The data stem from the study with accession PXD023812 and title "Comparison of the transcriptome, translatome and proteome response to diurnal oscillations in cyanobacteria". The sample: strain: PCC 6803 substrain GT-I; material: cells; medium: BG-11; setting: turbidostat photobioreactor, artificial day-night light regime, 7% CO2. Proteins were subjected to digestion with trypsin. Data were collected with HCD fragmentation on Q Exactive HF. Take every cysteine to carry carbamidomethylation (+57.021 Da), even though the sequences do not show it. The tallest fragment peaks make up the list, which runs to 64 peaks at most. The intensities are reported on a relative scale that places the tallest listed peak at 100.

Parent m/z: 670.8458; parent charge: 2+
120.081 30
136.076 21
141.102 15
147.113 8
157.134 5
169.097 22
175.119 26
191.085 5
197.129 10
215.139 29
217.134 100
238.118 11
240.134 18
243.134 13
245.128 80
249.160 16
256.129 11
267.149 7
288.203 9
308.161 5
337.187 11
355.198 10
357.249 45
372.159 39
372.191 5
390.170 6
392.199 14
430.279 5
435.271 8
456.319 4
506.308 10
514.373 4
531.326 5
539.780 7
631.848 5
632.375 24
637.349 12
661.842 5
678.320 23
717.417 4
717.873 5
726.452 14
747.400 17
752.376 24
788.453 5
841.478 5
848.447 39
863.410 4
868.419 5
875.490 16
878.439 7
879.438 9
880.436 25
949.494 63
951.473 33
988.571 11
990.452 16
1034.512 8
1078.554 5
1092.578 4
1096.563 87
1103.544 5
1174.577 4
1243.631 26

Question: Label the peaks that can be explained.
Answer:
120.081 immonium F
175.119 y1
217.134 a2
245.128 b2
288.203 y2
392.199 b3
430.279 y4
531.326 y5
539.780 y10-H2O²⁺
632.375 y6
661.842 parent-H2O²⁺
747.400 y7
848.447 y8
949.494 y9
1078.554 y10-H2O
1096.563 y10
1243.631 y11

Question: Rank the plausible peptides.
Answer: PFFTTDTTAALR
Confidence: very high, 99%

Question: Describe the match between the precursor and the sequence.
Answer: The calculated m/z is 670.8459, so the error is -0.1 ppm.

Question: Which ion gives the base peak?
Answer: m/z 217.134 corresponds to a2, i.e. the first 2 residues (PF), charge 1+, minus CO.